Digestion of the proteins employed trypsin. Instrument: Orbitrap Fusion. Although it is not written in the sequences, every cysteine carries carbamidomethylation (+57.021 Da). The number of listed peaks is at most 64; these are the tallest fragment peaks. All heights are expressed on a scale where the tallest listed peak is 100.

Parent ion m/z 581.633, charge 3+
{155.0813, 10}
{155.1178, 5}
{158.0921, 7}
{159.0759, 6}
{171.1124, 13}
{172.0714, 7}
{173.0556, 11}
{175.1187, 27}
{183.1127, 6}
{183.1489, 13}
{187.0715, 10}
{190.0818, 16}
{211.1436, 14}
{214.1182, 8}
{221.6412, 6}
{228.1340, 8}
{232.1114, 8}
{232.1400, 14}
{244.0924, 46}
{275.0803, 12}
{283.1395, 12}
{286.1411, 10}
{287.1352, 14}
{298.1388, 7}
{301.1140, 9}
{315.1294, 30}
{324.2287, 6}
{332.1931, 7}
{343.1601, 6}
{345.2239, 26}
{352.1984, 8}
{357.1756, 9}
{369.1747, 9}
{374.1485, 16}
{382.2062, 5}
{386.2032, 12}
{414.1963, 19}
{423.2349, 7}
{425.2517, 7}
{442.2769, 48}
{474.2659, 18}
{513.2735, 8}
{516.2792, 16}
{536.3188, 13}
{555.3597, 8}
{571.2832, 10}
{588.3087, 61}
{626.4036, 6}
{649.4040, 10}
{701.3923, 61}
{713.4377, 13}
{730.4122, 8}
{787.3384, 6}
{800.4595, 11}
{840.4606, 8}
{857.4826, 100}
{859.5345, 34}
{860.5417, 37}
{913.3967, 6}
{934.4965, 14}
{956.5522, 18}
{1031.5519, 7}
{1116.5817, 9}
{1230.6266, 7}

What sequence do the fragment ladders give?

The precursor sits at m/z 581.633 with charge 3+, so the neutral mass is 1741.877 Da.

y series, C-terminal end first, starting from the mass of water plus a proton (19.018):
y1 175.1187: +156.1009 = R
y2 232.1400: +57.0213 = G
y3 345.2239: +113.0839 = L/I
y4 474.2659: +129.0420 = E
y5 588.3087: +114.0428 = N
y6 701.3923: +113.0836 = L/I
y7 800.4595: +99.0672 = V
y8 857.4826: +57.0231 = G
y9 956.5522: +99.0696 = V
y10 1116.5817: +160.0295 = C(+57.02)
y11 1230.6266: +114.0449 = N
From the final y ion to the whole peptide (MH+): 512.26 = an unassigned stretch

The b series goes from the N-terminus, and its starting value is a proton (1.007):
b? 244.0924: +243.0851 = possibly D + Q, or E + N, or G + W (order not shown)
b? 315.1294: +71.0370 = A
b? 414.1963: +99.0669 = V
b? 787.3384: +373.1421 = an unassigned stretch

Between the cleavages of b 414.1963 and y 1230.6266, by the precursor mass: 99.07 = V

Result: (243.0851 Da)AVVNCVGVLNELGR, incomplete where a mass is shown. Mass does not tell L from I, so L stands for either.

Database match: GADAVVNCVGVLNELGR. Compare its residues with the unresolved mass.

The gap of 243.0851 is GAD, calculated 243.086.
Its calculated mass is 1741.878 Da, and the precursor gives 1741.877.

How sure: very strong, 99%
Annotated peaks: y1-NH3+ = 158.0921, internal AD-CO = 159.0759, internal AV = 171.1124, y1+ = 175.1187, internal AD = 187.0715, internal VN = 214.1182, internal LN = 228.1340, y2+ = 232.1400, b3+ = 244.0924, internal NC = 275.0803, internal DAV = 286.1411, a4+ = 287.1352, b4+ = 315.1294, y3+ = 345.2239, internal LNE = 357.1756, internal VNC = 374.1485, a5+ = 386.2032, b5+ = 414.1963, y4+ = 474.2659, y5-NH3+ = 571.2832, y5+ = 588.3087, y6+ = 701.3923, b8+ = 787.3384, y7+ = 800.4595, y8-NH3+ = 840.4606, y8+ = 857.4826, y9+ = 956.5522, y10+ = 1116.5817, y11+ = 1230.6266
Probable co-eluting peptide: TIHWCGTGLSAIPGLR/3 at m/z 580.31, with b3+ = 352.1984, y4+ = 442.2769, y5+ = 555.3597, b8+ = 913.3967